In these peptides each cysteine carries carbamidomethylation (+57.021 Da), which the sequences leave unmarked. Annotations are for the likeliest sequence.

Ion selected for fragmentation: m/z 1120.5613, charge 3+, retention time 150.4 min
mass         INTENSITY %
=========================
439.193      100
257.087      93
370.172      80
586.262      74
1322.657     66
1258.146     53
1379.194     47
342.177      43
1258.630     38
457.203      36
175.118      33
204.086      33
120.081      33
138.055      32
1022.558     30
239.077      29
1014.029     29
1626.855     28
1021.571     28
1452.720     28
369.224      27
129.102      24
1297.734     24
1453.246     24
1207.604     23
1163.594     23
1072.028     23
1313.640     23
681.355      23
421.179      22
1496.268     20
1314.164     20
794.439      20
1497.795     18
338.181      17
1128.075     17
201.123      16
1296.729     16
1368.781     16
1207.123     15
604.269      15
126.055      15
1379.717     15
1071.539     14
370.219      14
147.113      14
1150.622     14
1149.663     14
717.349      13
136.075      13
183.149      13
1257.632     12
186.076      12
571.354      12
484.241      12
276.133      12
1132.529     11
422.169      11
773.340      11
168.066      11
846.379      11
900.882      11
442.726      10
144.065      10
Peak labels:
120.081,immonium F
136.075,immonium Y
175.118,y1
201.123,internal LS
239.077,b2-H2O
257.087,b2
338.181,y2
342.177,a3
370.172,b3
439.193,b4-H2O
457.203,b4
586.262,b5-H2O
604.269,b5
681.355,y5
717.349,b6
794.439,y6
1014.029,y17(2+)
1021.571,y8
1071.539,y18(2+)
1128.075,y19(2+)
1149.663,y9
1163.594,y20(2+)
1207.123,y21(2+)
1257.632,y22(2+)
1296.729,y10
1297.734,y10 M+1
1313.640,y23-NH3(2+)
Proposed peptide: [Formyl]-NNLSFIETSALDSTNVEEAFKNILTEIYR (confidence 90%)
PTMs: formylation on the N-terminus
Theoretical neutral mass: 3358.6569 Da
Share of listed intensity explained: 52%
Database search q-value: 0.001
Source protein: Ras-related protein Rab-11B (Rab11b, P46638)
Residues: 146-174
Taxon: Mus musculus
Order not shown by the fragments: N1-N2, S13-A19, N22-I23, T25-I27

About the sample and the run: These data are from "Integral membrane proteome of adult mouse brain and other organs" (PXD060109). Sample: Mus musculus. Conditions of this sample: genotype: wild type; material: forebrain; extract: integral membrane fraction (carbonate-extracted); time: adult. Digestion was done with trypsin.